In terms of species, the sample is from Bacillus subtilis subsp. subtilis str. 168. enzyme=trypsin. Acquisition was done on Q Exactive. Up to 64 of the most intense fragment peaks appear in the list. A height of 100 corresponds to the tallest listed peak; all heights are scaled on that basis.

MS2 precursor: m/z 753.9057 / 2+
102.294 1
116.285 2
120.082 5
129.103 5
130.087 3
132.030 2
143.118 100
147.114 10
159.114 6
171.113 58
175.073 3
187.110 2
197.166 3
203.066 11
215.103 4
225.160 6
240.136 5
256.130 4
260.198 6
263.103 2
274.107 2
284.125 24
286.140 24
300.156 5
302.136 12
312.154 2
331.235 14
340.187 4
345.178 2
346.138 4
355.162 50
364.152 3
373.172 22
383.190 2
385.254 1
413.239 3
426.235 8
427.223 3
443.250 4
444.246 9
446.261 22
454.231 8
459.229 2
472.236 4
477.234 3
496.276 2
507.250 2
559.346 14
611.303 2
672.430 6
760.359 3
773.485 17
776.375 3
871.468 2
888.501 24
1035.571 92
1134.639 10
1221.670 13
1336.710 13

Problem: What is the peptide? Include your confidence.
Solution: AVDSVFDTILDALK (secure)

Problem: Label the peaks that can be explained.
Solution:
120.082: F immonium
129.103: y1-18
130.087: y1-17
143.118: a2
147.114: y1
159.114: int. SV-28
171.113: b2
175.073: int. DS-28
187.110: int. SV
203.066: int. DS
215.103: int. VD
260.198: y2
263.103: int. FD
284.125: int. VDS-18
286.140: b3
300.156: int. LDA
302.136: int. VDS
331.235: y3
345.178: a4
346.138: int. FDT-18
355.162: b4-18
364.152: int. FDT
373.172: b4
413.239: int. ILDA
443.250: int. DTIL
444.246: a5
446.261: y4
454.231: b5-18
472.236: b5
477.234: int. FDTI
559.346: y5
672.430: y6
773.485: y7
871.468: y8-17
888.501: y8
1035.571: y9
1134.639: y10
1221.670: y11
1336.710: y12

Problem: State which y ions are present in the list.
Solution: y1, y2, y3, y4, y5, y6, y7, y8, y9, y10, y11 and y12.

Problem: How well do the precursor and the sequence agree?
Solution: The calculated m/z equals 753.9061; accordingly, the error equals -0.6 ppm.

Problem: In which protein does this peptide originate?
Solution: DNA-binding protein HU 1 (hbs, P08821), residues 24 to 37.

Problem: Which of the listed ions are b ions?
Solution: b2, b3, b4 and b5.